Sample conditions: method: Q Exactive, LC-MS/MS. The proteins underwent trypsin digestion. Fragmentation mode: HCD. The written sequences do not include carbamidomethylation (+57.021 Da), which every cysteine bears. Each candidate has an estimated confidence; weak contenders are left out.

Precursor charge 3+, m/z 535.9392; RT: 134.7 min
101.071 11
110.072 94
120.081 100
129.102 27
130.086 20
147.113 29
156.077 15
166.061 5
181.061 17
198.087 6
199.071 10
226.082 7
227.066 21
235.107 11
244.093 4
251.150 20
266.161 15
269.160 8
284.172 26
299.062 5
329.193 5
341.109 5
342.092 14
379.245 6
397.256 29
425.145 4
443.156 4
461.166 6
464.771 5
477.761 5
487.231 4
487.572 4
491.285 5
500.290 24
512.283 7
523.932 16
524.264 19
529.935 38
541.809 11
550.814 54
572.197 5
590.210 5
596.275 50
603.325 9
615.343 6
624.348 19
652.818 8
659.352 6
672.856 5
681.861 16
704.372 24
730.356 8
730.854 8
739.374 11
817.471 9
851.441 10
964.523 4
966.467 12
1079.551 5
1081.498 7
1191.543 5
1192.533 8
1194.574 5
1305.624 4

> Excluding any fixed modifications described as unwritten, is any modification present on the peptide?
No modification to report.

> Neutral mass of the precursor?
M = (m/z − 1.00728) × 3 = 1604.796 Da.

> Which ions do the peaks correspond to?
147.113 y1 +K | 284.172 y2 +H | 397.256 y3 +I | 512.283 y4 +D | 659.352 y5 +F | 464.771 y7^2 +RL | 500.290 y8^2 +A | 550.814 y9^2 +T | 624.348 y10^2 +F | 681.861 y11^2 +D | 739.374 y12^2 +D | 244.093 b2 +QD | 730.356 b12^2 | 129.102 y1-H2O | 130.086 y1-NH3 | 266.161 y2-H2O | 379.245 y3-H2O | 491.285 y8-H2O^2 | 541.809 y9-H2O^2 | 615.343 y10-H2O^2 | 672.856 y11-H2O^2 | 226.082 b2-H2O | 227.066 b2-NH3 | 341.109 b3-H2O | 342.092 b3-NH3 | 590.210 b5-NH3 | 1191.543 b10-H2O | 1192.533 b10-NH3 | 596.275 b10-H2O^2 | 652.818 b11-H2O^2 | 101.071 a1 | 529.935 parent-H2O^3 | 251.150 int(IH) | 329.193 int(TAR) | 110.072 imm H | 120.081 imm F | 730.854 b12^2+i

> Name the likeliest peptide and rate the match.
QDDFTARLFDIHK [99%]